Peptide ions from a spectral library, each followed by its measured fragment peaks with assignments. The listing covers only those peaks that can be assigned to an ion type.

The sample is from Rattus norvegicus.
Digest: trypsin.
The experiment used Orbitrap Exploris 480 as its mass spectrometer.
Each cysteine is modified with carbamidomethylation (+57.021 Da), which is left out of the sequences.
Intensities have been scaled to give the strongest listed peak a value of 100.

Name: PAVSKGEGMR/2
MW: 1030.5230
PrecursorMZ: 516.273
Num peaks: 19
141.102 45 a2
169.097 100 b2
175.119 51 y1
216.134 10 int SK
242.150 7 b5(2+)
258.145 9 int AVS
268.166 17 b3
339.174 5 y6(2+)
355.197 5 b4
363.181 9 y3
382.690 11 y7(2+)
432.223 13 y8(2+)
467.742 19 y9(2+)
492.224 3 y4
549.245 41 y5
677.340 24 y6
764.372 78 y7
863.440 45 y8
934.477 29 y9
Estimated confidence: highly likely